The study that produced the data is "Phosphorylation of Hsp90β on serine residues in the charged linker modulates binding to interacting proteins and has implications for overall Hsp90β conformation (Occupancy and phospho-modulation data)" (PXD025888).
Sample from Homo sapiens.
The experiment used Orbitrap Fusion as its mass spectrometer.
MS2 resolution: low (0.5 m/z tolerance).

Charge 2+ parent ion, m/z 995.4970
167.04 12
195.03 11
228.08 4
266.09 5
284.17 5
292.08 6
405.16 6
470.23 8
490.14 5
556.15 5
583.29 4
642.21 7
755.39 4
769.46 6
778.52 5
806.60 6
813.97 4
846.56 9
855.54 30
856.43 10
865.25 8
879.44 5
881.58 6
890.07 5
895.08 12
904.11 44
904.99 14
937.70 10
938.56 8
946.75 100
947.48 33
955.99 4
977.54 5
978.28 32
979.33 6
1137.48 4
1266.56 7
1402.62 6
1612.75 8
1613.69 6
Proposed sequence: IS[Phospho]PPIK[Label:13C(6)15N(2)]EEETK[Label:13C(6)15N(2)]GDSVEK[Label:13C(6)15N(2)]
Assignment confidence: confident
Also possible: -
Mods: phosphorylation on S2, a heavy SILAC label on K6, a heavy SILAC label on K11 and a heavy SILAC label on K17 | Calculated mass: 1988.9770 Da | Intensity explained: 47% | Cleavages seen: 10 of 16 | Taxon: Homo sapiens | Measured neutral mass: 1988.979 Da | Stretches of unproven order: I1-S2, P4-I5, G12-D13, S14-V15, E16-K17
Fragment annotation: 266.09 [y2-H2O] | 284.17 [y2] | 470.23 [y4] | 490.14 [b5-H3PO4] | 556.15 [b9(2+)] | 642.21 [y6] | 755.39 [b7-H3PO4] | 778.52 [y7] | 846.56 [y15-H2O(2+)] | 855.54 [y15(2+)] | 879.44 [y8] | 890.07 [y16-H3PO4(2+)] | 946.75 [parent-H3PO4(2+)] | 1137.48 [y10] | 1266.56 [y11] | 1402.62 [y12] | 1612.75 [y14] | 1613.69 [y14 M+1]